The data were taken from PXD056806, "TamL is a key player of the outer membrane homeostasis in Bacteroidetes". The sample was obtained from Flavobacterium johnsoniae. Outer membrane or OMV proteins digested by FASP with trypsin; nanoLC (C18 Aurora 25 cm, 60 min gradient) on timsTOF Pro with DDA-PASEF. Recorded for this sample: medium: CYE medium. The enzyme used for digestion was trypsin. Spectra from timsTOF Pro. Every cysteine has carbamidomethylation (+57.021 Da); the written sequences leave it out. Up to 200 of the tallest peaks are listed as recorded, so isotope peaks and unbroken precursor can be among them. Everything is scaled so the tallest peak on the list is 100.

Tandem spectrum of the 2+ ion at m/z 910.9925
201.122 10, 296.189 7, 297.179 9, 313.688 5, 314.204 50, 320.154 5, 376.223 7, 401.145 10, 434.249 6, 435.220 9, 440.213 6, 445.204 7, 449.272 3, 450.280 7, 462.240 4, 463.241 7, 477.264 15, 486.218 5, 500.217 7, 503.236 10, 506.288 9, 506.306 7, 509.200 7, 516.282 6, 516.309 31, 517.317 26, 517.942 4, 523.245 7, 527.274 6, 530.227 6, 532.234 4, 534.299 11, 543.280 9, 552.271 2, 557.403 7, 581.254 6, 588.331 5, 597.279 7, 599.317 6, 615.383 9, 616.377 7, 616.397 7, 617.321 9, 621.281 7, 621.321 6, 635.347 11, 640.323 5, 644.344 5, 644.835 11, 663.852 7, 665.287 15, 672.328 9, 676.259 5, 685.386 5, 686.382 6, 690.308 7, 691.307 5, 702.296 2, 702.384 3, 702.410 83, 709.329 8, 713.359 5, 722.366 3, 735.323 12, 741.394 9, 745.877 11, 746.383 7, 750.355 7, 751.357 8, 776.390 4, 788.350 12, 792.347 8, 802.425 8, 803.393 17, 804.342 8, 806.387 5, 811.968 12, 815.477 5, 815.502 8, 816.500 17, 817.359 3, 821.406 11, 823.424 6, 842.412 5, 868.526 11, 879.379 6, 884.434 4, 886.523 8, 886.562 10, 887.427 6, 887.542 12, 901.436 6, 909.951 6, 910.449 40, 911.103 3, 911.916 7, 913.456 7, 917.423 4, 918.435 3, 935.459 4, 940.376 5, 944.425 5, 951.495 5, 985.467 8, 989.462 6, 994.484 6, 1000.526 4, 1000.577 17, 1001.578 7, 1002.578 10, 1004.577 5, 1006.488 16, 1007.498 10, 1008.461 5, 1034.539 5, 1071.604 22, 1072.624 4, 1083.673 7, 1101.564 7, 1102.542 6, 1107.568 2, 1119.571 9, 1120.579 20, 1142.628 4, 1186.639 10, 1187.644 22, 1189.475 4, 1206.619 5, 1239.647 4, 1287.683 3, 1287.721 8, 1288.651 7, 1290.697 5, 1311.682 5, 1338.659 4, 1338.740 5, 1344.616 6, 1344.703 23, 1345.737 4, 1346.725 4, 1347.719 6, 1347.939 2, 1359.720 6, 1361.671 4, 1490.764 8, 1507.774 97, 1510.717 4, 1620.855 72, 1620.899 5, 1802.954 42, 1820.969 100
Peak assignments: 516.309 y5, 615.383 y6, 702.410 y7, 815.502 y8, 886.523 y9, 1000.577 y10, 1071.604 y11, 1186.639 y12, 1287.683 y13, 644.344 y13^2, 1344.703 y14, 1507.774 y15, 1620.855 y16, 201.122 b2, 314.204 b3, 477.264 b4, 534.299 b5, 635.347 b6, 750.355 b7, 821.406 b8, 935.459 b9, 1006.488 b10, 1119.571 b11, 1206.619 b12, 1490.764 b15, 685.386 y7-NH3, 868.526 y9-H2O, 663.852 y14-H2O^2, 745.877 y15-NH3^2, 802.425 y16-NH3^2, 516.282 b5-H2O, 617.321 b6-H2O, 803.393 b8-H2O, 917.423 b9-H2O, 989.462 b10-NH3, 1101.564 b11-H2O, 1102.542 b11-NH3, 1288.651 b13-NH3, 449.272 a4, 722.366 a7, 1820.969 precursor, 376.223 VIY internal, 435.220 IYGT internal, 746.383 y15-NH3^2 iso1, 1001.578 y10 iso1, 1007.498 b10 iso1
Proposed sequence: TVIYGTDANAISVANALK
Posterior probability: 0.99
Mods: none
Calculated mass: 1819.9680 Da
Share of listed intensity explained: 51%
Bonds covered: 13 of 17
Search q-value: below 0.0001
Precursor neutral mass: 1819.970 Da
Residues whose order the peaks leave open: T1-V2, A14-N15, A16-K18